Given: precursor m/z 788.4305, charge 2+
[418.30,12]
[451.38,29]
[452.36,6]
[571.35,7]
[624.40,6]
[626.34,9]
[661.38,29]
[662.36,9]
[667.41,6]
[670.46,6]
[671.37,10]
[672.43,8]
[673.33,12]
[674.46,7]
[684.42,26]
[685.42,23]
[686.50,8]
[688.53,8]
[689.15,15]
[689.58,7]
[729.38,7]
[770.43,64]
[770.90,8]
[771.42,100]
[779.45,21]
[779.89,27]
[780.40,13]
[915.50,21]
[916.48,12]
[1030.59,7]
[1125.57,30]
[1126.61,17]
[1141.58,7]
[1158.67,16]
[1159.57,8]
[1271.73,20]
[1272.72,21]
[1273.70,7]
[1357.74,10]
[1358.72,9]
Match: [iTRAQ8plex]-IQDWYDK[iTRAQ8plex] [almost certain]
Modifications: an iTRAQ 8-plex tag on the N-terminus and an iTRAQ 8-plex tag on K7
Calculated monoisotopic mass: 1574.8554 Da
Mass error: -5.7 ppm
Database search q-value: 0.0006
Source protein: Keratin, type I cytoskeletal 9 (KRT9, P35527)
Residues: 185-191
Species: Homo sapiens
Order taken from the database: Y5-D6
Fragment annotation: b1 (418.30); y1 (451.38); y1 13C (452.36); b3 (661.38); b3 13C (662.36); y3 (729.38); p-H2O²⁺ (779.45); y4 (915.50); y4 13C (916.48); y5 (1030.59); b6 (1125.57); b6 13C (1126.61); y6-NH3 (1141.58); y6 (1158.67); y6 13C (1159.57)

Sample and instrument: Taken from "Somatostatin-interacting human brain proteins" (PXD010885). The specimen is from Homo sapiens. Affinity capture interactome study identifying human brain proteins that bind somatostatin. Biotinylated SST28, SST14 and a truncated control peptide (SST14Δ7–10) were used as baits on streptavidin beads with frontal lobe extracts from three non-dementia brains; eluates were iTRAQ 8-plex labelled and pooled for relative quantitation. Sample details: material: brain frontal lobe extract; clinical group: non-dementia postmortem; extract: streptavidin affinity capture eluate with biotinylated somatostatin peptide baits; mixed baits: SST28, SST14, SST14Δ7–10 control. Digestion was done with trypsin. Instrument used: Orbitrap Fusion ETD. Fragmentation used: CID. Fragment tolerance: 0.5 m/z.